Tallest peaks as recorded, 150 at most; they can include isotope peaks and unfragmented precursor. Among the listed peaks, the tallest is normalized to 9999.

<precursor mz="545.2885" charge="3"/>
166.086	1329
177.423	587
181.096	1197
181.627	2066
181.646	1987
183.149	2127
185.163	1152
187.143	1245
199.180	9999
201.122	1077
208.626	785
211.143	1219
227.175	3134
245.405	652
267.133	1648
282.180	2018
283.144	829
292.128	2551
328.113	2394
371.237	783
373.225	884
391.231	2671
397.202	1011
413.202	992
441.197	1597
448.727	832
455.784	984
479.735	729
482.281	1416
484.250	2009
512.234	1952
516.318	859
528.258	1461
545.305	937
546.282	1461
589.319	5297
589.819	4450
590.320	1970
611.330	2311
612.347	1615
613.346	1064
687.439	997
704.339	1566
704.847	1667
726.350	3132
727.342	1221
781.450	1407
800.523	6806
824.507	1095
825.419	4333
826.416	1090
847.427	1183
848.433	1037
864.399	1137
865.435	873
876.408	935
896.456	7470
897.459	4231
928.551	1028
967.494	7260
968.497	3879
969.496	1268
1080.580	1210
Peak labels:
* 482.281 = y4
* 611.330 = y5
* 726.350 = y6
* 825.419 = y7
* 896.456 = y8
* 448.727 = y8++
* 967.494 = y9
* 484.250 = y9++
* 1080.580 = y10
* 589.319 = y11++
* 704.339 = y13++
* 227.175 = b2
* 199.180 = a2
* 183.149 = int(PL-CO)
* 211.143 = int(PL)
* 282.180 = int(PLA)
* 328.113 = int(DDP)
* 441.197 = int(LDDP)
* 589.819 = y11++ isotope
* 590.320 = y11++ 2nd isotope
* 704.847 = y13++ isotope
* 826.416 = y7 isotope
* 897.459 = y8 isotope
* 968.497 = y9 isotope
* 969.496 = y9 2nd isotope
Ranked matches:
1) LLDDPLAAVDEHVAR, probability 99%
Molecular formula: C71H116N20O24 | Source protein: Metal resistance protein YCF1 (YCF1, P39109) | Species: Saccharomyces cerevisiae | Observed mass: 1632.844 Da | Termini: one end was not made by the enzyme | Residues the ladder does not order: H12-R15

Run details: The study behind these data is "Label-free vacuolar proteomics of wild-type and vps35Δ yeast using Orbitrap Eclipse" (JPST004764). Taxon: Saccharomyces cerevisiae. Sample conditions: strain: BY4741; material: isolated vacuoles; genotype: wild type; time: stationary phase. Protein cleavage by trypsin. The measurements used Orbitrap Eclipse as the mass spectrometer and HCD for fragmentation.